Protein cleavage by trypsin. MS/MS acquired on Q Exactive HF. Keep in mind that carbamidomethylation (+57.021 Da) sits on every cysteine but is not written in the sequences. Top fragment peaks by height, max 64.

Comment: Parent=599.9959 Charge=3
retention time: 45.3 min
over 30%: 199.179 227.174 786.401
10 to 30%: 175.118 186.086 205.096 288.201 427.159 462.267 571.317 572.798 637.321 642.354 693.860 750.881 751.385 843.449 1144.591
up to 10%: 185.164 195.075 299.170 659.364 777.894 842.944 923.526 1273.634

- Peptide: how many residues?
  It has 16 residues.

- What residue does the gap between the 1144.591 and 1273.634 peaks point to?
  Here the gap is 129.043, a match for glutamate (E) with its residue mass of 129.043.

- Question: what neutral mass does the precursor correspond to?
  1796.966 Da, where the mass equals 3 times (m/z − 1.00728).

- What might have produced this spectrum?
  {"LLANIEGGNKELEELR": "secure, 99%"}

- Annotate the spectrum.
  175.12: y1; 186.09: internal-AN; 199.18: a2; 227.17: b2; 288.20: y2; 299.17: internal-LAN; 572.80: y10^2; 637.32: y11^2; 659.36: y5; 693.86: y12^2; 750.88: y13^2; 751.39: b8-17; 777.89: y14-17^2; 786.40: y14^2; 842.94: y15^2; 843.45: y15^2 iso1; 1144.59: y10; 1273.63: y11

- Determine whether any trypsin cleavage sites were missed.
  Uncut after K10; total 1.